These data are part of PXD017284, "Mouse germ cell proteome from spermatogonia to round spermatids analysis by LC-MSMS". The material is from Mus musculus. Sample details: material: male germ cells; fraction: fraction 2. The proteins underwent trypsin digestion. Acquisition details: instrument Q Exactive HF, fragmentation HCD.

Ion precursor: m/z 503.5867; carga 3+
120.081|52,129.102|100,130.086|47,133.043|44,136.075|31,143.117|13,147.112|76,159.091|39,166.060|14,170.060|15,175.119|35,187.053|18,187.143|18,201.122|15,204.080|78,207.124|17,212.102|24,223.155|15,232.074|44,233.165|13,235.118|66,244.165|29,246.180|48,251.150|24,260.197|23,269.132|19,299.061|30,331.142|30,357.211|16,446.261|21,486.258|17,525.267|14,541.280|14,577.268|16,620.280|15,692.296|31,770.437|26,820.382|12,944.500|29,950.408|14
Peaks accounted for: 147.112 = y1+; 246.180 = y2+; 446.261 = y4+; 770.437 = y7+; 944.500 = y9+; 541.280 = y10++; 232.074 = b2+; 331.142 = b3+; 950.408 = b9+; 129.102 = y1-H2O+; 130.086 = y1-NH3+; 357.211 = y3-H2O+; 133.043 = a1+; 204.080 = a2+; 207.124 = int PH-CO; 212.102 = int PN; 235.118 = int PH; 525.267 = int PNLAE; 620.280 = int PHSSPN
Ranked matches:
- C[Carbamidomethyl]AVPHSSPNLAEVK [99%]
Modified residues: carbamidomethylation on C1 | Chemical formula: C64H105N19O21S | Monoisotopic mass: 1507.7453 Da | Protein: Protein deacetylase HDAC6 (Hdac6, Q9Z2V5) | Taxon: Mus musculus | Order not fixed by the main ion series: C1-A2, P8-N9, A11-E12